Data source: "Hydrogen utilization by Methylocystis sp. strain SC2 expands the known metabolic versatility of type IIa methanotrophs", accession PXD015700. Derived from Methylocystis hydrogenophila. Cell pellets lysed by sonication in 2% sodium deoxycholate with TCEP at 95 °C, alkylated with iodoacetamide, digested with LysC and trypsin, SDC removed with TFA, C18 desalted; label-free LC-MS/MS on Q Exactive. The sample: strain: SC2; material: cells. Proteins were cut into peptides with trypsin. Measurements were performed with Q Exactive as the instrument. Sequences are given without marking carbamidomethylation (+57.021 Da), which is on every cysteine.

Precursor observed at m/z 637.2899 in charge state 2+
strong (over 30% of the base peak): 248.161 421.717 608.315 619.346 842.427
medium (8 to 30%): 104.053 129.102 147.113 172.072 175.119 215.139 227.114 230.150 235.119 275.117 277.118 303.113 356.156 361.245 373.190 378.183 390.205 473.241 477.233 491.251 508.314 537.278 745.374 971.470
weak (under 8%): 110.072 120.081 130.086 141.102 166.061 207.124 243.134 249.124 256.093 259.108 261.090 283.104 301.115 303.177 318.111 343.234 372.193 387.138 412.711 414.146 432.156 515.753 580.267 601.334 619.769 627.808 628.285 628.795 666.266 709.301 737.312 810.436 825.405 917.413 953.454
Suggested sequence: GGGMEPHAFSGAR
Confidence: 99%
Modified residues: none
Chemical formula: C53H80N18O17S
Monoisotopic mass: 1272.5670 Da
Mass error: -1.3 ppm
Intensity explained: 52%
Backbone bonds with an ion: 9 of 12
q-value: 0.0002
Observed mass: 1272.565 Da
Order not fixed by the main ion series: F9-S10, G11-A12
Matched peaks: 104.053 -> Imm-M, 110.072 -> Imm-H, 120.081 -> Imm-F, 172.072 -> b3, 175.119 -> y1, 207.124 -> internal PH-CO, 235.119 -> internal PH, 261.090 -> internal ME, 275.117 -> a4, 303.113 -> b4, 303.177 -> y3, 318.111 -> internal GME, 373.190 -> y7++, 412.711 -> y8-H2O++, 414.146 -> b5-H2O, 421.717 -> y8++, 432.156 -> b5, 477.233 -> y9-H2O++, 537.278 -> y5, 580.267 -> y11++, 608.315 -> y6, 628.285 -> p-H2O++, 666.266 -> b7, 745.374 -> y7, 825.405 -> y8-NH3, 842.427 -> y8, 953.454 -> y9-H2O, 971.470 -> y9